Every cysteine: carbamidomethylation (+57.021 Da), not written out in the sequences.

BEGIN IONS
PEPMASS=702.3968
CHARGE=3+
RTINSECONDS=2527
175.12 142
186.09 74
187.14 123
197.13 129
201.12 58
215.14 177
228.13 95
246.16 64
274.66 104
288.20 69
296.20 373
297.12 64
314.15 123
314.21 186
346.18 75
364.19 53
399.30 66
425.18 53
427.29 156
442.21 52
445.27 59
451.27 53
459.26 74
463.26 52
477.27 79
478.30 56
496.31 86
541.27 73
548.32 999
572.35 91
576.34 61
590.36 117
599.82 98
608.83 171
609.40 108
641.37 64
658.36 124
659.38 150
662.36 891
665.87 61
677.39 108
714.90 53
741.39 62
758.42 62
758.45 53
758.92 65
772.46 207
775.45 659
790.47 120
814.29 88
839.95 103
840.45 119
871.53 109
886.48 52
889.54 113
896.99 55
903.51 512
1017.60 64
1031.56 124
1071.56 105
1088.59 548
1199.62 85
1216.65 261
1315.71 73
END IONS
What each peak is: y1 +R at 175.12, y2 +L at 288.20, y3 +Y at 451.27, y4 +P at 548.32, y4^2 at 274.66, y5 +N at 662.36, y6 +L at 775.45, y7 +Q at 903.51, y8 +Q at 1031.56, y9 +G at 1088.59, y10 +Q at 1216.65, y10^2 at 608.83, y11 +V at 1315.71, y11^2 at 658.36, y12^2 +L at 714.90, y13^2 +S at 758.42, y14^2 +Y at 839.95, b2 +IT at 215.14, b3 +V at 314.21, b4 +L at 427.29, b5 +Y at 590.36, b6 +S at 677.39, b7 +L at 790.47, b8 +V at 889.54, b9 +Q at 1017.60, y7-NH3 at 886.48, y9-NH3 at 1071.56, y10-NH3 at 1199.62, b2-H2O at 197.13, b3-H2O at 296.20, b5-H2O at 572.35, b6-H2O at 659.38, b7-H2O at 772.46, b8-H2O at 871.53, a2 at 187.14, a4 at 399.30, internal QG at 186.09, internal TV at 201.12, internal VQ at 228.13, internal QGQ at 314.15, internal LYS-H2O at 346.18, internal LYS at 364.19, internal QGQQ at 442.21, internal VLYS at 463.26, internal TVLY at 477.27, y13^2 13C at 758.92, y14^2 13C at 840.45
Candidate: ITVLYSLVQGQQLNPYLR, 99%
PTMs: none
Molecular formula: C97H157N25O27
Precursor mass error: +0.2 ppm
Bonds covered: 16 of 17
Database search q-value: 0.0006
From protein: Ubiquitin-protein ligase E3A (UBE3A, Q05086)
Protein positions: 507-524
Species: Homo sapiens
Neutral mass: 2104.169 Da
Residues whose order the peaks leave open: I1-T2

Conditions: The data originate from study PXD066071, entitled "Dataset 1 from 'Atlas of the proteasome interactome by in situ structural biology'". Biological source: Homo sapiens. Sample details: treatment: in situ SDA crosslinking with UV; fraction: SEC fraction 6. Protease for the digest: trypsin. Acquisition instrument: Orbitrap Eclipse.